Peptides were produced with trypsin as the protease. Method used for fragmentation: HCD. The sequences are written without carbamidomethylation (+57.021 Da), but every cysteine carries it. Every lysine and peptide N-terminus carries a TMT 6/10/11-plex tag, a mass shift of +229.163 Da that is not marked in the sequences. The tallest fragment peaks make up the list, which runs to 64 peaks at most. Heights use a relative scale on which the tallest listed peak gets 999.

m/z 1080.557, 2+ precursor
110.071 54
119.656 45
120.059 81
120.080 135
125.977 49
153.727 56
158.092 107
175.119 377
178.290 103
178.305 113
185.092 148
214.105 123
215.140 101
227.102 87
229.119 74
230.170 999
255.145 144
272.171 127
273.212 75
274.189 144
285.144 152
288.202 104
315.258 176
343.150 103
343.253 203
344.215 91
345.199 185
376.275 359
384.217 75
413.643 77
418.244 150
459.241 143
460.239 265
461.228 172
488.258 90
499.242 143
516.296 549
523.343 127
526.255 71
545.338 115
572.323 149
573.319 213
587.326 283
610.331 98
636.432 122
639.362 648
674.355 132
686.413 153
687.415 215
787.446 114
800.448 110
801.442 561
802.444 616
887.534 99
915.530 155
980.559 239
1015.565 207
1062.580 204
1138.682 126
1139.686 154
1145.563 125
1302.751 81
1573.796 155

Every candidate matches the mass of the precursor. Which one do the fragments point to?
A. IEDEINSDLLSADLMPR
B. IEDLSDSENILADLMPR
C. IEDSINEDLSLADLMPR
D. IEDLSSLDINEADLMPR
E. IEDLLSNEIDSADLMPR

Option C. Matched fragment ions of the b and y series: 8 for A, 7 for B, 10 for C, 7 for D and 6 for E.

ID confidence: 99%
Peak annotations: y1-NH3+ (158.092); y1+ (175.119); intact tag (230.170); y2-NH3+ (255.145); y2+ (272.171); a1+ (315.258); b1+ (343.253); y4+ (516.296); b3+ (587.326); b4+ (674.355); b5+ (787.446); y9+ (1015.565); b8+ (1145.563); y14+ (1573.796)